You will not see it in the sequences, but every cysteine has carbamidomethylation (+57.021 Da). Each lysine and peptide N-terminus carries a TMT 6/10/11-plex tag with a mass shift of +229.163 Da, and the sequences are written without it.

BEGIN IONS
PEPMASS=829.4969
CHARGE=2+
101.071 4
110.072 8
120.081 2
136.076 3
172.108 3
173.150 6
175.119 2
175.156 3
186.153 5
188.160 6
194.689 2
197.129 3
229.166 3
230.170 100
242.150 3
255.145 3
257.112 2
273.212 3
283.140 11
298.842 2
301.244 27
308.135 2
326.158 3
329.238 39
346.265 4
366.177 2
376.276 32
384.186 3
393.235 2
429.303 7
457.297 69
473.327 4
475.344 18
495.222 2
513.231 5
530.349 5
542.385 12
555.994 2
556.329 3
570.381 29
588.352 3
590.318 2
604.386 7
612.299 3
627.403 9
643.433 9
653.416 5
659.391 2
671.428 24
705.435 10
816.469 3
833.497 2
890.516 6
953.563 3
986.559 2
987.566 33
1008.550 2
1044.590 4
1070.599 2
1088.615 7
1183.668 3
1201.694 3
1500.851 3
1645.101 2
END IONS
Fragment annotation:
101.071: immonium Q
230.170: cleaved tag
242.150: int(QL)
283.140: int(PGQ)
301.244: a1
329.238: b1
376.276: y1
384.186: int(TPGQ)
429.303: a2
457.297: b2
475.344: y2
513.231: int(PGQTE)
542.385: a3
570.381: b3
604.386: y3
612.299: int(PGQTEV)
643.433: a4
653.416: b4-H2O
671.428: b4
705.435: y4
816.469: y5-NH3
833.497: y5
890.516: y6
953.563: b7
987.566: y7
1070.599: y8-H2O
1088.615: y8
1201.694: y9
Candidates, best first:
- VQLTPGQTEVK 0.99
Mods: only the fixed ones; Chemical formula: C68[13C]8H130N16[15N]2O22; Theoretical neutral mass: 1656.9816 Da; Mass error: -1.4 ppm; Explained intensity: 80%; From protein: E3 ubiquitin-protein ligase UBR4 (UBR4, Q5T4S7)

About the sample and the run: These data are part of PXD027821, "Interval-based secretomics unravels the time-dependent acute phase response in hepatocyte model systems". Species of origin: Homo sapiens. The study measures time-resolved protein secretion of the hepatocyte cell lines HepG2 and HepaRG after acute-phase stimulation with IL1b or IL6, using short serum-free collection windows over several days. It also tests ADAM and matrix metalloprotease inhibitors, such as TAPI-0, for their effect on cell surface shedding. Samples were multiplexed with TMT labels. Recorded for this sample: material: secretome (cell culture supernatant). The proteins had been digested by trypsin. Mass spectrometer used: Q Exactive.